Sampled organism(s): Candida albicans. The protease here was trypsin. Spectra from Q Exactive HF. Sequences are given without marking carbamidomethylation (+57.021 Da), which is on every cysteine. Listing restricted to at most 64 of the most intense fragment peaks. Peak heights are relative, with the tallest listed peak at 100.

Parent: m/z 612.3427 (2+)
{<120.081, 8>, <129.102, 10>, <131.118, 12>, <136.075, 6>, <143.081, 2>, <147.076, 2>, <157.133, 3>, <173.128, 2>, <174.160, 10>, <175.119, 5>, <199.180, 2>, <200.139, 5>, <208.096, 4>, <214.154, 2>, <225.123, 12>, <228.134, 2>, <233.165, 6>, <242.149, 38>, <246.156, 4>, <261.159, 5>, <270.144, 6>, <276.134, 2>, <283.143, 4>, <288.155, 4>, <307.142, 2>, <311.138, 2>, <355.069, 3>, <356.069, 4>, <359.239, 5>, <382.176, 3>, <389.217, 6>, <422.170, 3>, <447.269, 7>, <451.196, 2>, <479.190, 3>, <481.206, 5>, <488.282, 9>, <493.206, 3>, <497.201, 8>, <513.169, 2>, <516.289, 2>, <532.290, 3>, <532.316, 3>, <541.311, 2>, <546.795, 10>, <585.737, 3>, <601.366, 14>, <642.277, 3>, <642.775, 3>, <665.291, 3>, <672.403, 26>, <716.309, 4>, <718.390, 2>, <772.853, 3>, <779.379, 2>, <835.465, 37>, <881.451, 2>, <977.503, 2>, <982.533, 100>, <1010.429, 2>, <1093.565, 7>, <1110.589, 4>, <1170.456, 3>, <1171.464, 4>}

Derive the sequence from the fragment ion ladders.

Precursor m/z = 612.3427, charge = 2+, neutral mass = 1222.671 Da.

The y ladder begins at 19.018 (water plus a proton) and is read from the C-terminus:
y1 175.119: +156.101 = R
y2 246.156: +71.037 = A
y3 359.239: +113.083 = L/I
y4 488.282: +129.043 = E
y5 601.366: +113.084 = L/I
y6 672.403: +71.037 = A
y7 835.465: +163.062 = Y
y8 982.533: +147.068 = F
y9 1110.589: +128.056 = Q
Last y -> MH+ (whole peptide): 113.09 = L/I

b ions in order from the N-terminus, measured from a proton (1.007):
b2 242.149: +241.142 = perhaps L/I + Q (order unknown)
b3 389.217: +147.068 = F

With a calculated mass of 1222.671 Da, IQFYAIEIAR is the matched peptide. These steps cannot tell L from I.

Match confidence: 0.99
Annotation: immonium F 120.081, immonium Y 136.075, y1 175.119, a2 214.154, b2-NH3 225.123, b2 242.149, y2 246.156, internal QF 276.134, internal FY-CO 283.143, internal FY 311.138, y3 359.239, internal FYA 382.176, b3 389.217, y4 488.282, y9-H2O++ 546.795, y5 601.366, y6 672.403, b6-H2O 718.390, y7 835.465, y8 982.533, y9-NH3 1093.565, y9 1110.589